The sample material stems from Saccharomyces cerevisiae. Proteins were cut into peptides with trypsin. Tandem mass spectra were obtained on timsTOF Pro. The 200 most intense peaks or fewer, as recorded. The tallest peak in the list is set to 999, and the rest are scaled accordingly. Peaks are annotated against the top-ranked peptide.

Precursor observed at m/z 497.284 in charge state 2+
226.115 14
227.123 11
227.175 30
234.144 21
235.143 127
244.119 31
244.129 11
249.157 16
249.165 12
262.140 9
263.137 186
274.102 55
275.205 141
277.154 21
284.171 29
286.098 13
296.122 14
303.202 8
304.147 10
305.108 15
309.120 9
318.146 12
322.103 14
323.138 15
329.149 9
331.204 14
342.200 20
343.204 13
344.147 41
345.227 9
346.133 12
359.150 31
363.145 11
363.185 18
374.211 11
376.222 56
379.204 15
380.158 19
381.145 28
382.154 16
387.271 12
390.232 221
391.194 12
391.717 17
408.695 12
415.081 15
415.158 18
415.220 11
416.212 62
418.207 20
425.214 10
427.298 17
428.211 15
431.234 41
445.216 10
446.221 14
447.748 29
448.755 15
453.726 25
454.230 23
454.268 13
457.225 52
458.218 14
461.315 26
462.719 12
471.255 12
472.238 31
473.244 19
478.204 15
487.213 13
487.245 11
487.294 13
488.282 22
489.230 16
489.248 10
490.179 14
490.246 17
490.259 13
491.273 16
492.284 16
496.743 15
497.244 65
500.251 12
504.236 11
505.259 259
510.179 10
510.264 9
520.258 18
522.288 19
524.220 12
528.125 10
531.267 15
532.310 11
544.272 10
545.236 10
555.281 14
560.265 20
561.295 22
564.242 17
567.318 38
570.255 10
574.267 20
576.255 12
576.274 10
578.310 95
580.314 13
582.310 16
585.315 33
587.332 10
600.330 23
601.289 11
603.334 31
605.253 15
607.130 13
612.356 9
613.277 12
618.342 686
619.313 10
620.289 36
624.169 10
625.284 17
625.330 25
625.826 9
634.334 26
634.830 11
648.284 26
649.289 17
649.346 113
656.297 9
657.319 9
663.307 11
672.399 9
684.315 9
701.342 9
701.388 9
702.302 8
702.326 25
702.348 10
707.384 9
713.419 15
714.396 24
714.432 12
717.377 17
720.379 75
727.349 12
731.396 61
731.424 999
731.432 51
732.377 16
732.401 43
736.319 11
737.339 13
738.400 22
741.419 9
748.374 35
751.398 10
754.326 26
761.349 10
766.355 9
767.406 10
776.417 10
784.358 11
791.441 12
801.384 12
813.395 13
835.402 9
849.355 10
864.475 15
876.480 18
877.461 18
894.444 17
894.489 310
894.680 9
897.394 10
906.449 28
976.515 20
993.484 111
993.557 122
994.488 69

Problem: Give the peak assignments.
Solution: 618.342 -> y5, 894.489 -> y7, 505.259 -> y4, 390.232 -> y3, 263.137 -> b2, 275.205 -> y2, 235.143 -> a2, 993.557 -> prec, 376.222 -> b3, 457.225 -> int(ILDD), 731.432 -> y6, 472.238 -> int(LDDK), 227.175 -> int(IL), 447.748 -> y7++, 714.396 -> y6-NH3, 600.330 -> y5-H2O, 488.282 -> prec-H2O++, 277.154 -> int(YI), 342.200 -> int(ILD), 473.244 -> int(LDDK) iso1, 876.480 -> y7-H2O, 877.461 -> y7-NH3, 249.157 -> int(YI-CO), 713.419 -> y6-H2O, 487.245 -> y4-H2O, 244.129 -> y4-H2O++, 415.220 -> b7-H2O++, 701.342 -> b6-H2O

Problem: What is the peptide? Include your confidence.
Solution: VYILDDKK
Confidence: 99%
Close rivals: none close